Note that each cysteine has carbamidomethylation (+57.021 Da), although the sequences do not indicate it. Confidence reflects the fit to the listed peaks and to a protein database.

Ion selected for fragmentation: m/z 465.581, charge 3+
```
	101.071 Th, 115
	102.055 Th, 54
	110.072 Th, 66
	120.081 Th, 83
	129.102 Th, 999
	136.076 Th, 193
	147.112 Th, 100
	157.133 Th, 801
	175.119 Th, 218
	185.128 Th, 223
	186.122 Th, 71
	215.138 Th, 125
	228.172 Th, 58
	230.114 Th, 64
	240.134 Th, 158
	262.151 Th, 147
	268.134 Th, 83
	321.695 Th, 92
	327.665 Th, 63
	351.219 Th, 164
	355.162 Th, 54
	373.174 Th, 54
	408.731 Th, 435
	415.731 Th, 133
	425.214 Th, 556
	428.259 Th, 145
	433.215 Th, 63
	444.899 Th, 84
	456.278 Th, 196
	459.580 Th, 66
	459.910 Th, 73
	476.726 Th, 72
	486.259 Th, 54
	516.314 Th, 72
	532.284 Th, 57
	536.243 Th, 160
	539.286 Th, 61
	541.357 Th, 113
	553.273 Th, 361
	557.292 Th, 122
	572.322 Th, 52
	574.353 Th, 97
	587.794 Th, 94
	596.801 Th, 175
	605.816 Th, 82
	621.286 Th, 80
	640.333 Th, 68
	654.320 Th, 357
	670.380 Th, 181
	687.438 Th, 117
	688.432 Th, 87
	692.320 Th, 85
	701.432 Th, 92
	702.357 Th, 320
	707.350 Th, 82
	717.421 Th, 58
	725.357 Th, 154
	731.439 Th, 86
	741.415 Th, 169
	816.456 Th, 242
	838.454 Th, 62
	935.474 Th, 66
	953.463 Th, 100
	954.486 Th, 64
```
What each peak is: 101.07 imm. Q | 102.06 imm. E | 136.08 imm. Y | 157.13 a2 | 175.12 y1 | 185.13 b2 | 230.11 int TQ | 262.15 y2 | 268.13 y4-H2O^2 | 327.67 y5^2 | 355.16 int EKD-H2O | 373.17 int EKD | 425.21 y3 | 459.58 p-H2O^3 | 459.91 p-H2O^3 13C | 486.26 int IEKD | 532.28 y9-H2O^2 | 536.24 y4-NH3 | 539.29 b5-H2O | 553.27 y4 | 557.29 b5 | 596.80 y10-H2O^2 | 654.32 y5 | 670.38 b6 | 707.35 y6-H2O | 725.36 y6 | 741.42 b7 | 953.46 y8
Best candidate: AIEKDLATQYSR
Probability: 0.50
Next best: AIEKDIATQYSR (confidence 0.50)
Neutral mass: 1393.721 Da

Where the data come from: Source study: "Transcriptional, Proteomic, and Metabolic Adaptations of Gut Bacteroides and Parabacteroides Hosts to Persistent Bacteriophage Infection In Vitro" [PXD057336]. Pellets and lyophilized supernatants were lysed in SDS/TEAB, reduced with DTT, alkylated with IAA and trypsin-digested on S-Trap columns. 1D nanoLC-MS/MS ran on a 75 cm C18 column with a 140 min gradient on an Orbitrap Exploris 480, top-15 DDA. For digestion, trypsin was used. MS2 spectra: HCD, acquired on Orbitrap Exploris 480.